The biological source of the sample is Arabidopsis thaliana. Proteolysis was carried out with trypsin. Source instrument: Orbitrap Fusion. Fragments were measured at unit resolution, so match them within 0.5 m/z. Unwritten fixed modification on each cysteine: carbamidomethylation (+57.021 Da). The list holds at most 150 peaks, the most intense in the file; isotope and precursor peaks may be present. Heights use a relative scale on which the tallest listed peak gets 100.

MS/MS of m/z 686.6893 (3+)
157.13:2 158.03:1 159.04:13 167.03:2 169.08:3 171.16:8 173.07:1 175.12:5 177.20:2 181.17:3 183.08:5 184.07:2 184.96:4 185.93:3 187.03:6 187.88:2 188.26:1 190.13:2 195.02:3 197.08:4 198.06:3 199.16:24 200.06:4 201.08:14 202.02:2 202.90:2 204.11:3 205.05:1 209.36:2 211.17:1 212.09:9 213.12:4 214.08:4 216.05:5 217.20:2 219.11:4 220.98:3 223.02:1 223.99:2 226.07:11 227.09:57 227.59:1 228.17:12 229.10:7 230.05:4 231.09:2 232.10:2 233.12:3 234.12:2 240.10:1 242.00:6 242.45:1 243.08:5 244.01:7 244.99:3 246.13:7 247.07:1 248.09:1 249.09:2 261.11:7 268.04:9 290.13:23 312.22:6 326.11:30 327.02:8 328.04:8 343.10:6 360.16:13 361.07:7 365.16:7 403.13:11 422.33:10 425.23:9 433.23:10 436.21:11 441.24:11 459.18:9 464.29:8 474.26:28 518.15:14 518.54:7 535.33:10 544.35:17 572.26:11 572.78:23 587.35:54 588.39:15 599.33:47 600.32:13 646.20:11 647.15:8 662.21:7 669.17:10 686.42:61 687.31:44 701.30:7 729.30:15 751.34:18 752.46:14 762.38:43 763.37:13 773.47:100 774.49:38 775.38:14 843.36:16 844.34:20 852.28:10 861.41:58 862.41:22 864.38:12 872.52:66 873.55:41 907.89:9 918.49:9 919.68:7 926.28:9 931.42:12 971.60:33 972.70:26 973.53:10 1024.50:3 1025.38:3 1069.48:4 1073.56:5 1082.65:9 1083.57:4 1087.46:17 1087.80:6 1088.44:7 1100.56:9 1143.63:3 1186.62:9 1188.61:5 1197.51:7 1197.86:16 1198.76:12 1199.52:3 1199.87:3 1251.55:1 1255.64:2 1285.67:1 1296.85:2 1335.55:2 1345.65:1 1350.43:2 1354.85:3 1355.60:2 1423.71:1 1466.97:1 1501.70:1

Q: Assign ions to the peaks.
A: 246.13 y2 +VK, 360.16 y3 +N, 474.26 y4 +N, 587.35 y5 +L, 773.47 y7 +SV, 872.52 y8 +V, 971.60 y9 +V, 1100.56 y10 +E, 599.33 y11++ +P, 290.13 b3 +AAM[Oxidation], 403.13 b4 +L, 518.15 b5 +D, 646.20 b6 +Q, 861.41 b8 +TN, 1087.46 b10 +PE, 544.35 b10++, 1186.62 b11 +V, 1082.65 y10-H2O, 729.30 b7-H2O, 843.36 b8-H2O, 844.34 b8-NH3, 1069.48 b10-H2O, 535.33 b10-H2O++, 1355.60 b13-NH3, 588.39 y5 M+1, 774.49 y7 M+1, 862.41 b8 M+1, 873.55 y8 M+1, 972.70 y9 M+1

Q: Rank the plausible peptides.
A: AAM[Oxidation]LDQTNPEVVSVLNNVK
Confidence: 0.99

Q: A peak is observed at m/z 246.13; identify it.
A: The m/z 246.13 peak is y2, meaning the last 2 residues (VK), charge 1+.

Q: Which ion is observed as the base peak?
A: What appears at m/z 773.47 is y7, namely the last 7 residues (SVLNNVK), charge 1+.